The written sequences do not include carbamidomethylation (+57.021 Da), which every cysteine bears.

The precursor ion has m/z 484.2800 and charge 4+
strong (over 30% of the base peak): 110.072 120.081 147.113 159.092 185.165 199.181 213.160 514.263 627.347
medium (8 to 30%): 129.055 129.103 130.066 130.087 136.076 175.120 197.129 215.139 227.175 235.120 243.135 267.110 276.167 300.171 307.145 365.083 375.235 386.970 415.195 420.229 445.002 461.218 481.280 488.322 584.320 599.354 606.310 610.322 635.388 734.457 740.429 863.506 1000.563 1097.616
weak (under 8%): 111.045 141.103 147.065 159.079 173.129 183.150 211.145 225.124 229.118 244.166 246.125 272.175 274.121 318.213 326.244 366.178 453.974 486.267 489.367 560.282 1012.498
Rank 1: EREVLIPPHEVFLVTR - 99%
Calculated mass: 1933.0785 Da; Precursor error: +6.4 ppm; Share of listed intensity explained: 61%; Bond coverage: 13 of 15; From protein: Ecto-ADP-ribosyltransferase 5 (ART5, Q96L15); Location: 219-234; Measured neutral mass: 1933.091 Da
Peak assignments: 110.072 = imm H | 120.081 = imm F | 175.120 = y1 | 183.150 = internal-IP-CO | 185.165 = internal-VL-CO | 199.181 = internal-LI-CO | 211.145 = internal-IP | 213.160 = internal-VL | 227.175 = internal-LI | 229.118 = internal-EV | 235.120 = internal-PH | 267.110 = internal-HE | 276.167 = y2 | 326.244 = internal-VLI | 366.178 = internal-HEV | 375.235 = y3 | 415.195 = b3 | 461.218 = internal-PPHE | 486.267 = a4 | 488.322 = y4 | 514.263 = b4 | 560.282 = internal-PPHEV | 599.354 = a5 | 610.322 = b5-NH3 | 627.347 = b5 | 635.388 = y5 | 734.457 = y6 | 740.429 = b6 | 863.506 = y7 | 1000.563 = y8 | 1097.616 = y9

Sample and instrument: The specimen is from Homo sapiens. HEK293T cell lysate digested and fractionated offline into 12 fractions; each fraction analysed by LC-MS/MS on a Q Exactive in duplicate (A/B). Sample conditions: strain: HEK293T; material: cells; method: Q Exactive, data-dependent MS/MS. Proteins were cut into peptides with trypsin. Fragmentation | HCD.